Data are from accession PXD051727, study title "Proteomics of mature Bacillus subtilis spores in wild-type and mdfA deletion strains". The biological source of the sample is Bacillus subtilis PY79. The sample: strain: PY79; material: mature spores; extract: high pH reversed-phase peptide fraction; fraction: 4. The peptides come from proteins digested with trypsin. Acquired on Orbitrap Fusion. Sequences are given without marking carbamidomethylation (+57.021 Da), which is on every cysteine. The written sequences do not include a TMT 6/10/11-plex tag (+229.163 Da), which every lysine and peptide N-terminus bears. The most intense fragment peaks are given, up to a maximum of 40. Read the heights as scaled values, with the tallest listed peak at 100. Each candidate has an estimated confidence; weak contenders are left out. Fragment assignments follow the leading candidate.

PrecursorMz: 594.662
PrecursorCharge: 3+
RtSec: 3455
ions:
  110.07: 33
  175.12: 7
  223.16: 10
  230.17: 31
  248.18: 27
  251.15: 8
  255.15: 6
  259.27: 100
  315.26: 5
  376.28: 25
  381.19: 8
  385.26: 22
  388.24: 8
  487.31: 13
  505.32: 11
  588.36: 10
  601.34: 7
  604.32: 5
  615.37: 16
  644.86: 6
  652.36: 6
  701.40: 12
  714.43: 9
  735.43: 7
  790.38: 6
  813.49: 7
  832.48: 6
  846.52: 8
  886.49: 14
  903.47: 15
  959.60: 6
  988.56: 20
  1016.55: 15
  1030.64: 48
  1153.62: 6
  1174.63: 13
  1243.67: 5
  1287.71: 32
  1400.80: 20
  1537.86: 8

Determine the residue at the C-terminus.
Lysine, written K.

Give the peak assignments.
230.17	intact tag
376.28	y1
615.37	b4
886.49	b7
487.31	b3
505.32	y2
588.36	y3-64
388.24	b2
735.43	y4-64
652.36	y3
832.48	y5-64

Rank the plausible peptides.
1. SAVQVGDPFM[+15.9949]EK (0.90)

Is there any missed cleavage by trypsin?
None were missed.